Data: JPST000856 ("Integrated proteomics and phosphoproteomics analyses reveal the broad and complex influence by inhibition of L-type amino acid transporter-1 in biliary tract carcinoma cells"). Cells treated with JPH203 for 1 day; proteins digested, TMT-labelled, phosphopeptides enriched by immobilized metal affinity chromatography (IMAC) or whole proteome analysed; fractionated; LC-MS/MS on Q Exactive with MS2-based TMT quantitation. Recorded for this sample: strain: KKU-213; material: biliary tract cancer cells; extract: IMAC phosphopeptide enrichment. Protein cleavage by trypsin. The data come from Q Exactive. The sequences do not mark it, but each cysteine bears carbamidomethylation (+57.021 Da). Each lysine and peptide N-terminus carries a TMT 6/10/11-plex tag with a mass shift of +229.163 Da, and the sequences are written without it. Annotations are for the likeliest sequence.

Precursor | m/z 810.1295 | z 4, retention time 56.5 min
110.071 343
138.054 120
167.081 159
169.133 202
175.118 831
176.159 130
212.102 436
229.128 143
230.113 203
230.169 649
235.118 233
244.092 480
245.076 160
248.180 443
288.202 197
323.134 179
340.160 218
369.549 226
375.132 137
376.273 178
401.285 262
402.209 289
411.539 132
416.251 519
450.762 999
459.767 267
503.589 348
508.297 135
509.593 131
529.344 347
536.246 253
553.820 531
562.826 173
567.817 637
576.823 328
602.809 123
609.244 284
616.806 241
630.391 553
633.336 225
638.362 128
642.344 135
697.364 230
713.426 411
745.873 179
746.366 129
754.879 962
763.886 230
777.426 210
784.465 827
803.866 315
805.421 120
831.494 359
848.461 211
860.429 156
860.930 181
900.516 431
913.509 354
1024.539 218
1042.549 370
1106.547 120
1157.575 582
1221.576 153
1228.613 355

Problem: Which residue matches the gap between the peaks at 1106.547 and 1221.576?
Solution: Spacing 115.029 -> aspartate (D), residue mass 115.027.

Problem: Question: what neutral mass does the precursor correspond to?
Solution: 3236.489 Da; that is (m/z − 1.00728) times 4.

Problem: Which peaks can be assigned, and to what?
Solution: 110.071 = imm(H) | 175.118 = y1 | 212.102 = internal-PN | 230.113 = internal-TQ | 230.169 = intact tag | 235.118 = internal-PH | 244.092 = internal-QD | 245.076 = internal-DE | 288.202 = y2 | 340.160 = internal-PNQ | 375.132 = internal-MQD | 401.285 = y3 | 411.539 = b6 3+ | 416.251 = b3 2+ | 450.762 = b4-H3PO4 2+ | 529.344 = y4 | 536.246 = b9 3+ | 567.817 = b6-H3PO4 2+ | 609.244 = internal-PHMQD | 616.806 = b6 2+ | 630.391 = y5 | 633.336 = b7-H3PO4 2+ | 697.364 = b8-H3PO4 2+ | 713.426 = y6-CH4SO | 754.879 = b9-H3PO4 2+ | 777.426 = y6 | 784.465 = y7-CH4SO | 803.866 = b9 2+ | 831.494 = b3 | 848.461 = y7 | 860.429 = b11-H3PO4 2+ | 860.930 = b11-H3PO4 2+ iso1 | 900.516 = b4-H3PO4 | 913.509 = y8-CH4SO | 1042.549 = y9-CH4SO | 1106.547 = y9 | 1157.575 = y10-CH4SO | 1221.576 = y10 | 1228.613 = y11-CH4SO

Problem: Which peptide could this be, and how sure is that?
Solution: EKDS[Phospho]PHMQDPNQADEEAM[Oxidation]TQIIR
How sure: near certain, 99%

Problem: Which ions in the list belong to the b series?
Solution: b3, b6 and b9.